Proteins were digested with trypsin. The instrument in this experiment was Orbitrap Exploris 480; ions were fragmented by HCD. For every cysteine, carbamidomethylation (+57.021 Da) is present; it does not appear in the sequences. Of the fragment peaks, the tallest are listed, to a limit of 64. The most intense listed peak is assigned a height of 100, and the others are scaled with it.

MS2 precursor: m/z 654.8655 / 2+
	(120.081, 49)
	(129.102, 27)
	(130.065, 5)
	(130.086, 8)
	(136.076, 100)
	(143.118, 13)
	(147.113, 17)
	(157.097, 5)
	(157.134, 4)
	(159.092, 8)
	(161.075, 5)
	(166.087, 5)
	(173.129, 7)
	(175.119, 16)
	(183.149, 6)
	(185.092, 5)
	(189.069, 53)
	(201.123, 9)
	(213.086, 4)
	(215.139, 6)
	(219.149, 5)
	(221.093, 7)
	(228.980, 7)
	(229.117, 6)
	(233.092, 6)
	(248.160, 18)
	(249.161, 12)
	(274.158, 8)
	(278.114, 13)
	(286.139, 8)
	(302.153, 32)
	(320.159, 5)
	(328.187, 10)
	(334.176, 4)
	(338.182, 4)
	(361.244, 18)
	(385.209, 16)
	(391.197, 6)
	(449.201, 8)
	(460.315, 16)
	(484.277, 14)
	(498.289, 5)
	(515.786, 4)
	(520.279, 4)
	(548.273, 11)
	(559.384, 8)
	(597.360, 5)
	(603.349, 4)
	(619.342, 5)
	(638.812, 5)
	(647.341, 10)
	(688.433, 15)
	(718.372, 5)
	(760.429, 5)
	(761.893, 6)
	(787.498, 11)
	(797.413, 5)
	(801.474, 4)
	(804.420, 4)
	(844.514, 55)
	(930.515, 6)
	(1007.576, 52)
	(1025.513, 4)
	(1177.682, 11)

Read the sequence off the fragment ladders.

The 2+ precursor ion, m/z 654.8655, has neutral mass 1307.716 Da.

For the y series, read from the C-terminus and start from water plus a proton (19.018):
y1 147.113: +128.095 = K
y2 248.160: +101.047 = T
y3 361.244: +113.084 = L/I
y4 460.315: +99.071 = V
y5 559.384: +99.069 = V
y7 787.498: +228.114 = a gap consistent with D + L/I, or E + V
y8 844.514: +57.016 = G
y9 1007.576: +163.062 = Y
y11 1177.682: +170.106 = a gap consistent with A + V, or G + L/I
The gap from the last y ion to the whole peptide (MH+) is 131.04, which corresponds to M

Reading from the N-terminal end, the b series starts at a proton (1.007):
b2 189.069: +188.062 = a gap consistent with G + M, or S + T
b3 302.153: +113.084 = L/I

From b 189.069, y 1177.682 and the neutral mass: 57.02 = G

The steps fix MGLYG<228.114>VVLTK, where a mass stands for residues that they leave open. L is written for L/I.

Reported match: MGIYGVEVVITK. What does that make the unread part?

The gap of 228.114 is VE, calculated 228.111.
The peptide's calculated mass is 1307.716 Da.

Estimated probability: 99%
Ion assignments: y1-H2O 129.10; y1-NH3 130.09; immonium Y 136.08; y1 147.11; internal-GV 157.10; a2 161.08; b2 189.07; internal-VE-CO 201.12; internal-IT 215.14; internal-YG 221.09; internal-VE 229.12; y2 248.16; a3 274.16; internal-GVE 286.14; b3 302.15; internal-YGV 320.16; internal-VEV 328.19; internal-GIY 334.18; y3 361.24; internal-GVEV 385.21; internal-GIYG 391.20; internal-YGVE 449.20; y4 460.32; y5 559.38; y7 787.50; y8 844.51; y9 1007.58; y11 1177.68